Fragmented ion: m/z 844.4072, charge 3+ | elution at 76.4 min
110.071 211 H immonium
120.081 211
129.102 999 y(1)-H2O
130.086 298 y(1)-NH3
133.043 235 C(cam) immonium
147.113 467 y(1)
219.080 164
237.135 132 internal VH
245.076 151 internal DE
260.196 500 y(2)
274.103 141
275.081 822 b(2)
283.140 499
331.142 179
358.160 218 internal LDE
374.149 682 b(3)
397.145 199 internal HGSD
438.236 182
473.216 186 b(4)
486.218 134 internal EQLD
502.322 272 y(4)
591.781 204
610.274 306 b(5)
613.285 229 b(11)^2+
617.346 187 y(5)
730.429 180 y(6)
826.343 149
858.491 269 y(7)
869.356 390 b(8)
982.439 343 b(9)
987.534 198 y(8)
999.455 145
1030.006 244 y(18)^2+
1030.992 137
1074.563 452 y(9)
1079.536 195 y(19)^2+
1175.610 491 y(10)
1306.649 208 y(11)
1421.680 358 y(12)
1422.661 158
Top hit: (+43.01)-AC(+57.02)VVHGSDLKDMTSEQLDEILK
Confidence: 0.99
Chemical formula: C105H175N29O39S2; Theoretical neutral mass: 2530.2043 Da; Error: -1.8 ppm; Matched intensity: 82%; Bonds covered: 17 of 21; Protein match: Sodium/potassium-transporting ATPase subunit alpha-2 (ATP1A2, P50993); Position in protein: 659-680; Residues whose order the peaks leave open: A1-C2, G6-D8, E19-I20

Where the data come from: The sample comes from Homo sapiens. The sample: clinical group: histologically normal; time: adult; material: spinal cord; extract: basic reversed-phase peptide fractionation; method: basic reversed-phase fractionation, LTQ Orbitrap Elite; fraction: 09. Enzyme used for proteolysis: trypsin. MS2 fragmentation method: HCD.